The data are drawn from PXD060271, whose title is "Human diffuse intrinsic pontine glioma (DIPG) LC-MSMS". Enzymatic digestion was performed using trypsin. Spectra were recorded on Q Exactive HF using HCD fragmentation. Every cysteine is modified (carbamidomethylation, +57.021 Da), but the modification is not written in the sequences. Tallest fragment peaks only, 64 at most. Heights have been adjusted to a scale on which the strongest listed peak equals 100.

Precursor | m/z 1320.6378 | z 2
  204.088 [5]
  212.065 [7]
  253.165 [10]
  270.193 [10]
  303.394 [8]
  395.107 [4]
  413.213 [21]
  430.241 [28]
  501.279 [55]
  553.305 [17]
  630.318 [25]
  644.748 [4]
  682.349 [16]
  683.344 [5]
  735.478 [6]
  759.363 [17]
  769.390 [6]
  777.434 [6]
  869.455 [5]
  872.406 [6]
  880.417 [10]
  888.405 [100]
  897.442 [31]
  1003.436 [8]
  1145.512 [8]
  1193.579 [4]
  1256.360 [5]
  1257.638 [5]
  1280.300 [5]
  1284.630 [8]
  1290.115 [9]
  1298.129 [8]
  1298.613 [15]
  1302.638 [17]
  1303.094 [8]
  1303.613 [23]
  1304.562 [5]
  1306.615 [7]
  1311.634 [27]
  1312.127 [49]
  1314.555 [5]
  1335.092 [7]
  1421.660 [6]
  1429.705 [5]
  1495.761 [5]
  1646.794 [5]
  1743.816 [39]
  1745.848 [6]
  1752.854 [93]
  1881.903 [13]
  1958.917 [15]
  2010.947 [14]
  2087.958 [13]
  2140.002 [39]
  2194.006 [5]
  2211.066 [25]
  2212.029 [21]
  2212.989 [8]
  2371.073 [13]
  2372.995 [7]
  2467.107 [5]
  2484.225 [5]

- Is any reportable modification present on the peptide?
  Negative.

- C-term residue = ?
  R = arginine.

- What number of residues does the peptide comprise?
  Peptide length = 24 residues.

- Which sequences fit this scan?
  1) IRGPEESQPPQLYAADEEEAPGTR (confidence 99%)

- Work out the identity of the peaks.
  b2-NH3 253.165, b2 270.193, y4-NH3 413.213, y4 430.241, y5 501.279, b5 553.305, y6 630.318, b6 682.349, y7 759.363, b7 769.390, a8 869.455, y16²⁺ 872.406, b8-NH3 880.417, y8 888.405, b8 897.442, y9 1003.436, y11 1145.512, precursor-H2O²⁺ 1311.634, precursor-NH3²⁺ 1312.127, y13 1421.660, b13 1495.761, y16 1743.816, b16 1752.854, b17 1881.903, y18 1958.917, b18 2010.947, y19 2087.958, b19 2140.002, b20-NH3 2194.006, y22 2371.073

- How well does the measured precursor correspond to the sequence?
  Theory gives m/z 1320.6304; the error is then +5.6 ppm.

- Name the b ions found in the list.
  b2, b5, b6, b7, b8, b13, b16, b17, b18 and b19.

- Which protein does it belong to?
  Exosome complex component MTR3 (EXOSC6, Q5RKV6), residues 8 to 31.

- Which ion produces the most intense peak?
  m/z 888.405 is assigned as y8, that is, the last 8 residues (EEEAPGTR), charge 1+.